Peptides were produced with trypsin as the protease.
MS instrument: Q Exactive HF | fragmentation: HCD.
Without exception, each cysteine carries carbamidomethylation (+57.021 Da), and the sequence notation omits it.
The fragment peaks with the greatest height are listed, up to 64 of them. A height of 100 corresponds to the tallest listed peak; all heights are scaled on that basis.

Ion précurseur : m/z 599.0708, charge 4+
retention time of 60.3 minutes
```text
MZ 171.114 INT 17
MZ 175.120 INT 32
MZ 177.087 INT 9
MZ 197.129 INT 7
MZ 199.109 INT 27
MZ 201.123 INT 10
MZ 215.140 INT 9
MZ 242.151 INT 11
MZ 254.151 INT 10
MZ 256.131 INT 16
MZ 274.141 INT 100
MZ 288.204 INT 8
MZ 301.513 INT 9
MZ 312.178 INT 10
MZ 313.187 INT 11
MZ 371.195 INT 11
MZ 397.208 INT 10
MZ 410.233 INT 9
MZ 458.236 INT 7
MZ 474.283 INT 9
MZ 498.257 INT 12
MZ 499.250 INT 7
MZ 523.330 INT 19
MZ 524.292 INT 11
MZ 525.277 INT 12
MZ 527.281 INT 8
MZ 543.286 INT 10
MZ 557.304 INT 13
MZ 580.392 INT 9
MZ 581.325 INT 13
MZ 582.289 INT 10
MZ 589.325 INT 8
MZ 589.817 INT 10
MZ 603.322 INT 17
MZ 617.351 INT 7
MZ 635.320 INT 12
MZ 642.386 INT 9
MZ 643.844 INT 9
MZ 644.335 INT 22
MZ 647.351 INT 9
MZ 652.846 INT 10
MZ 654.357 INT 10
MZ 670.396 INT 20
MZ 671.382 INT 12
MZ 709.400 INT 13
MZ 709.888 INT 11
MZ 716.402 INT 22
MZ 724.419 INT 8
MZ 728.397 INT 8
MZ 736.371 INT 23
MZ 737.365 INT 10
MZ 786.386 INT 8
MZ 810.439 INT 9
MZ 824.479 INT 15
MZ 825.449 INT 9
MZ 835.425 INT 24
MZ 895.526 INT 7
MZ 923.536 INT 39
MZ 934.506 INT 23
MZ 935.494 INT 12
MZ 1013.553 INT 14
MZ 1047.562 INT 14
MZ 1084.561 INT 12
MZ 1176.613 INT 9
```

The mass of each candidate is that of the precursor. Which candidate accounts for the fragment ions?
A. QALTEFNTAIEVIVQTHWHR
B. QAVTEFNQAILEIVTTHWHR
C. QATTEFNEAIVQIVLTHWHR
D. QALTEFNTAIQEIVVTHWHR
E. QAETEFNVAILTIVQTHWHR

QALTEFNTAIQEIVVTHWHR, labeled D. The matched b and y ions number 9 for A, 7 for B, 5 for C, 13 for D and 6 for E.

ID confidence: very strong, 99%
Ion assignments:
175.120 → y1
312.178 → y2
498.257 → y3
635.320 → y4
736.371 → y5
835.425 → y6
934.506 → y7
524.292 → y8^2
1176.613 → y9
652.846 → y10^2
709.400 → y11^2
313.187 → b3
543.286 → b5
643.844 → y10-H2O^2
644.335 → y10-NH3^2
397.208 → b4-NH3
786.386 → b7-H2O
371.195 → internal-IQE